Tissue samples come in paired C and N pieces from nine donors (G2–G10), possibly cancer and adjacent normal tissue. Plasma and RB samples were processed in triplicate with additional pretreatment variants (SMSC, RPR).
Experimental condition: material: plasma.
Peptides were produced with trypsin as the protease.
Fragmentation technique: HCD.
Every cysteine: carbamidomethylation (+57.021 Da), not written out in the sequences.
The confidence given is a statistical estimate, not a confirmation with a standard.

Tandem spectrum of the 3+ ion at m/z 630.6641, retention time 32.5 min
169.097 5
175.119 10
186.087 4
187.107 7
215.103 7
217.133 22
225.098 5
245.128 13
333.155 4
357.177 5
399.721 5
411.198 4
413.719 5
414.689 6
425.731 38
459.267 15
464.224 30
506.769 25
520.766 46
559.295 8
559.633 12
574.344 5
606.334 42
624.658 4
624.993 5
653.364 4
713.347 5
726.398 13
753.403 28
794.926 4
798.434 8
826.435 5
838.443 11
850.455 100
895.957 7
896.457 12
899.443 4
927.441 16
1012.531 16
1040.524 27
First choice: VDSHFRQGIPFFGQVR, confident, 99%
Calculated monoisotopic mass: 1888.9696 Da | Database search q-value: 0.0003 | Precursor neutral mass: 1888.970 Da
Fragment annotation:
175.119 y1
186.087 int(QG)
187.107 a2
215.103 b2
217.133 int(PF-CO)
225.098 int(SH)
245.128 int(PF)
333.155 int(FGQ)
425.731 y7^2
459.267 y4
464.224 b8^2
520.766 b9^2
559.295 y14^3
559.633 y14^3 M+1
606.334 y5
624.658 precursor-H2O^3
624.993 precursor-NH3^3
726.398 y12^2
753.403 y6
794.926 y13^2
838.443 y14^2
850.455 y7
895.957 y15^2
896.457 y15^2 M+1
899.443 a8
927.441 b8
1012.531 a9
1040.524 b9